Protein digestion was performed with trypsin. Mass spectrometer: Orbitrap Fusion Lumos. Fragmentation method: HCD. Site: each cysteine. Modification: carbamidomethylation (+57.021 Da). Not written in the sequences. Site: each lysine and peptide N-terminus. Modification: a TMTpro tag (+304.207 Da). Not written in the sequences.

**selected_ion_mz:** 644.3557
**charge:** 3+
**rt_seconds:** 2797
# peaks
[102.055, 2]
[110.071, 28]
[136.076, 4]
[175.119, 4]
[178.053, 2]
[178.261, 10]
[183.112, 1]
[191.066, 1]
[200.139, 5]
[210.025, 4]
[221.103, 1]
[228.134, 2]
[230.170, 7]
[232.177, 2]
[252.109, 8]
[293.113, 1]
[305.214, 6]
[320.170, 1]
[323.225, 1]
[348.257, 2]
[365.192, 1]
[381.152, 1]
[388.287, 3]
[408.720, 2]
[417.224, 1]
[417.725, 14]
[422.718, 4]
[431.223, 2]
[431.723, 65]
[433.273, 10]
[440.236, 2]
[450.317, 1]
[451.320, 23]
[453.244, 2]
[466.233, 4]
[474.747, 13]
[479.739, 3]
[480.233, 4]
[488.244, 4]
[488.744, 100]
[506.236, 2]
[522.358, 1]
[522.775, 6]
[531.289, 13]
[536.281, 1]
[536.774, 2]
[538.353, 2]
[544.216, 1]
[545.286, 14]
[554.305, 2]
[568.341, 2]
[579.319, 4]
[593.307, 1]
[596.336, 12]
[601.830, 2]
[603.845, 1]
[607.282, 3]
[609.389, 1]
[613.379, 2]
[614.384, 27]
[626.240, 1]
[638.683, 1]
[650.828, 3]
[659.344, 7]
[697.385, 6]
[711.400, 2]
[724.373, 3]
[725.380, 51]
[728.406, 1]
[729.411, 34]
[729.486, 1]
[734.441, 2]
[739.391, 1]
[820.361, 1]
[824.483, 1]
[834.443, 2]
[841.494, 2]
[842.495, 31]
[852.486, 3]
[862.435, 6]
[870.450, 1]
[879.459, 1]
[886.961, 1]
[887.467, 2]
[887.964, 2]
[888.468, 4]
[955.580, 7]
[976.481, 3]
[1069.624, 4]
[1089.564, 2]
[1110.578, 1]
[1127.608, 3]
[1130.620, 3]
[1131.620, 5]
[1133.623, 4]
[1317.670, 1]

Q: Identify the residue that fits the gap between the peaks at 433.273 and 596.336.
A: The gap equals 163.063 and corresponds to tyrosine (Y), which has a residue mass of 163.063.

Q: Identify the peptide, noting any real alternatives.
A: QYEHNIIN[Deamidated]YK [0.99]

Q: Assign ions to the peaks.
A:
- b5^2+, 488.744
- b4^2+, 431.723
- b3, 725.380
- y3, 729.411
- y4, 842.495
- Imm-H, 110.071
- y2, 614.384
- y1, 451.320
- b6^2+, 545.286
- b2, 596.336
- b1, 433.273
- int(HN), 252.109
- y5, 955.580
- b8^2+, 659.344
- a3, 697.385
- b4, 862.435
- whole tag, 305.214
- int(NI-28), 200.139
- y6, 1069.624
- Imm-Y, 136.076
- b4-18^2+, 422.718
- b5-17^2+, 480.233
- b5-18^2+, 479.739
- b5, 976.481
- b8-17^2+, 650.828
- int(NI), 228.134
- a4, 834.443
- a2, 568.341
- b7^2+, 601.830
- b6-17^2+, 536.774
- b6, 1089.564
- y3-18, 711.400
- Imm-E, 102.055
- b8, 1317.670
- y7^2+, 603.845
- int(EHN), 381.152
- int(YE), 293.113
- int(HNI), 365.192
- y4-18, 824.483
- int(YEHN), 544.216
- b6-18^2+, 536.281
- parent-17^3+, 638.683

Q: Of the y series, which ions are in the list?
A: y1, y2, y3, y4, y5, y6 and y7.

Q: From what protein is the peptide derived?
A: Alpha-actinin-2 (Actn2, Q9JI91), residues 680 to 689.